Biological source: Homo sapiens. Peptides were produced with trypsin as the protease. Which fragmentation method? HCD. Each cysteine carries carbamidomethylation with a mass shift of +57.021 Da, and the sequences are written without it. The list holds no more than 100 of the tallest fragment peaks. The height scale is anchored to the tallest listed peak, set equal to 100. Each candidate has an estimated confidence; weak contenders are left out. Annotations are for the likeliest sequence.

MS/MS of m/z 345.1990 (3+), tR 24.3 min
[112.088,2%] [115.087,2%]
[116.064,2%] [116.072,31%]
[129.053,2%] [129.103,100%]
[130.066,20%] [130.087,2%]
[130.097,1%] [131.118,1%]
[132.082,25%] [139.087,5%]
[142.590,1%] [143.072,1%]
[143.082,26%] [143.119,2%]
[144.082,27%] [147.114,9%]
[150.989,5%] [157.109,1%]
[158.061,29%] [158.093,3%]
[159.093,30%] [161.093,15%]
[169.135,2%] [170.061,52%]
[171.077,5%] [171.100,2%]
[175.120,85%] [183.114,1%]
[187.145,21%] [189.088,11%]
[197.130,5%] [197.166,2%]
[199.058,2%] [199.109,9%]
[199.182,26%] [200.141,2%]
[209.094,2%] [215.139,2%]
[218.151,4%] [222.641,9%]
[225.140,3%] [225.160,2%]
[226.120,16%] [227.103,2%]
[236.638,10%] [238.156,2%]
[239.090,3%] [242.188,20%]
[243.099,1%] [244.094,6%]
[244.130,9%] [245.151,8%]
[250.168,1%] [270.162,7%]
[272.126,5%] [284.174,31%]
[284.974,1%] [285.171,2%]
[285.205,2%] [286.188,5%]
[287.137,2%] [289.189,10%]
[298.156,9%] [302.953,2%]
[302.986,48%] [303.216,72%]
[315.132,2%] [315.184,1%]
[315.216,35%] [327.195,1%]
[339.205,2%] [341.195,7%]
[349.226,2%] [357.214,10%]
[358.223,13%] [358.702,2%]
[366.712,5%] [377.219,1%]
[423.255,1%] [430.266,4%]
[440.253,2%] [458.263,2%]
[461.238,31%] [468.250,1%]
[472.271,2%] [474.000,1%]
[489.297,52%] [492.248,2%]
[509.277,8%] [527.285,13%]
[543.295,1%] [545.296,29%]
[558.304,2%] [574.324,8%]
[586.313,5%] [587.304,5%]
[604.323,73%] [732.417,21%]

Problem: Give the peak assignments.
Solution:
  112.088 imm(R-NH3)
  157.109 y_1-H2O
  158.093 y_1-NH3
  159.093 imm(W)
  161.093 a_2
  171.077 b_2-H2O
  175.120 y_1
  189.088 b_2
  236.638 y_3-NH3(2+)
  245.151 y_3(2+)
  285.205 y_2-H2O
  286.188 y_2-NH3
  303.216 y_2
  357.214 int LKD
  366.712 y_5(2+)
  423.255 y_6(2+)
  430.266 b_4
  458.263 int TLKD
  472.271 y_3-NH3
  489.297 y_3
  527.285 b_5-H2O
  543.295 int LKDW
  545.296 b_5
  558.304 int KDWK
  586.313 y_4-H2O
  587.304 y_4-NH3
  604.323 y_4
  732.417 y_5

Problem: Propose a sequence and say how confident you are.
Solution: STLKDWKR
Probability correct: 0.99
Other candidates: none found

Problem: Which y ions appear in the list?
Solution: y1, y2, y3, y4, y5 and y6.

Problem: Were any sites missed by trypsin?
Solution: Yes, 2: after K4 and K7.